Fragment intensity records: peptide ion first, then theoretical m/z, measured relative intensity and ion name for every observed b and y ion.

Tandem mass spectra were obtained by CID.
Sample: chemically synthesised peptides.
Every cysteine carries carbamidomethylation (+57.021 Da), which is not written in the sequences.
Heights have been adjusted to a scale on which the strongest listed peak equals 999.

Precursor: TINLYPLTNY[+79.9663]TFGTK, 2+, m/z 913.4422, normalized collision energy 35
305.182 10 y_3
329.182 40 b_3
442.266 70 b_4
605.329 130 b_5
611.281 20 y_10++
692.813 30 y_11++
749.355 10 y_12++
796.328 20 y_6
806.376 110 y_13++
815.466 20 b_7
1011.418 60 y_8
1124.502 20 y_9
1221.555 999 y_10
1384.618 140 y_11
1497.703 10 y_12

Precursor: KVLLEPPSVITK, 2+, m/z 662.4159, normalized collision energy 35
228.171 30 b_2
248.160 30 y_2
341.255 40 b_3
361.245 20 y_3
371.229 20 y_7++
454.339 100 b_4
538.839 20 b_10++
547.345 20 y_5
548.834 10 y_10++
583.381 410 b_5
589.363 10 b_11++
598.368 20 y_11++
644.398 30 y_6
741.451 999 y_7
870.493 270 y_8
963.587 50 b_9
983.577 220 y_9
1076.671 90 b_10
1096.661 310 y_10
1177.719 30 b_11
1195.730 120 y_11

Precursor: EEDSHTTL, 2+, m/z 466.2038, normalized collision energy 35
132.102 130 y_1
233.150 400 y_2
236.132 10 y_4++
259.092 160 b_2
334.197 300 y_3
337.161 270 y_6++
374.119 500 b_3
400.656 210 b_7++
401.682 80 y_7++
461.151 90 b_4
471.256 90 y_4
558.288 440 y_5
598.210 60 b_5
673.315 999 y_6
699.258 90 b_6
800.306 280 b_7
802.358 40 y_7

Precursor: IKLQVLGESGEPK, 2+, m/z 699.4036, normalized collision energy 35
242.186 190 b_2
244.166 260 y_2
352.167 20 y_7++
355.270 140 b_3
373.208 40 y_3
430.230 50 y_4
441.276 10 b_8++
483.329 50 b_4
484.792 10 b_9++
517.262 220 y_5
577.824 20 b_11++
578.814 90 y_11++
582.397 220 b_5
626.351 20 b_12++
642.862 460 y_12++
646.304 90 y_6
703.326 150 y_7
752.503 50 b_7
816.410 689 y_8
881.545 140 b_8
915.478 460 y_9
968.578 50 b_9
1025.599 80 b_10
1043.537 420 y_10
1154.642 599 b_11
1156.621 999 y_11

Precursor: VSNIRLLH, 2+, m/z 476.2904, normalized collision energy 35
156.077 639 y_1
187.108 40 b_2
269.161 130 y_2
301.151 30 b_3
326.219 10 y_5++
342.214 20 b_6++
382.245 70 y_3
383.240 240 y_6++
398.756 30 b_7++
414.235 30 b_4
426.756 370 y_7++
538.346 140 y_4
570.336 80 b_5
651.430 80 y_5
683.420 110 b_6
765.473 140 y_6
796.504 999 b_7
852.505 70 y_7

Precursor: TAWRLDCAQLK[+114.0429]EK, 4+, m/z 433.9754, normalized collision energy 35
173.092 90 b_2
258.140 40 b_4++
259.650 10 y_3++
276.155 60 y_2
316.192 20 y_4++
359.171 10 b_3
372.195 20 b_6++
380.222 10 y_5++
406.876 20 y_9+++
415.740 70 y_6++
452.211 30 b_7++
458.910 20 y_10+++
486.582 40 b_11+++
487.729 50 b_8++
495.755 70 y_7++
515.273 110 b_4
518.293 100 y_3
520.937 999 y_11+++
529.596 20 b_12+++
544.616 90 y_12+++
551.759 70 b_9++
553.269 20 y_8++
608.301 30 b_10++
631.377 80 y_4
759.436 20 y_5

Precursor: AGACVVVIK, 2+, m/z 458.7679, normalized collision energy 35
147.113 180 y_1
200.103 160 b_3
260.197 370 y_2
359.265 569 y_3
360.134 270 b_4
394.739 999 y_7++
423.249 390 y_8++
557.402 519 y_5
558.270 420 b_6
657.339 350 b_7
717.433 719 y_6
770.423 430 b_8
788.470 230 y_7
845.491 140 y_8

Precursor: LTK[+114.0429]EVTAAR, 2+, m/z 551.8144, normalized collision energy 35
175.119 70 y_1
209.624 10 y_4++
215.139 50 b_2
246.156 70 y_2
293.663 20 b_4++
317.193 160 y_3
343.198 20 b_5++
393.721 30 b_6++
418.241 370 y_4
429.240 70 b_7++
444.749 839 y_7++
457.277 310 b_3
464.759 50 b_8++
495.272 999 y_8++
517.309 330 y_5
586.320 150 b_4
646.352 509 y_6
685.388 220 b_5
786.436 50 b_6
857.473 60 b_7
888.490 200 y_7
928.510 120 b_8
989.537 10 y_8

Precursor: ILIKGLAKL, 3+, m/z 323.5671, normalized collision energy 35
227.175 190 b_2
315.221 20 y_6++
331.234 20 y_3
371.763 999 y_7++
428.305 869 y_8++
501.340 50 y_5
629.434 10 y_6

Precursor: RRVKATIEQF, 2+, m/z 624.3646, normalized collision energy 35
294.145 37 y_2
313.210 49 b_2
356.732 24 b_6++
412.278 24 b_3
413.275 73 b_7++
423.187 37 y_3
468.263 24 y_8++
477.796 999 b_8++
540.373 73 b_4
541.825 548 b_9++
546.314 61 y_9++
611.410 61 b_5
708.356 24 y_6
712.458 12 b_6
825.542 24 b_7
836.451 49 y_7
935.520 24 y_8
954.584 37 b_8
1091.621 37 y_9

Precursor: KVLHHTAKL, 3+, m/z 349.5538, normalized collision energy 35
132.102 118 y_1
285.174 999 y_5++
308.190 235 b_5++
331.234 118 y_3
394.232 118 b_7++
410.245 353 y_7++
432.282 235 y_4
458.280 705 b_8++
459.780 881 y_8++
478.314 235 b_4

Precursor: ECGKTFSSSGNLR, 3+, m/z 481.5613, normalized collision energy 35
175.119 87 y_1
273.653 217 y_5++
290.081 43 b_2
317.169 304 y_6++
360.685 174 y_7++
402.246 174 y_3
405.676 43 b_7++
434.220 43 y_8++
449.192 130 b_8++
459.267 999 y_4
475.197 217 b_4
546.299 608 y_5
548.791 87 y_10++
577.302 565 y_11++
578.240 43 b_11++
633.331 434 y_6
634.782 174 b_12++
657.317 43 y_12++
720.363 261 y_7

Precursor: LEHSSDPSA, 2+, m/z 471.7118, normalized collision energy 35
177.087 30 y_2
274.140 290 y_3
380.193 20 b_3
383.672 60 b_7++
389.167 20 y_4
427.188 999 b_8++
554.257 30 b_5
563.231 10 y_6
669.284 440 b_6
700.290 20 y_7
766.337 70 b_7
853.369 40 b_8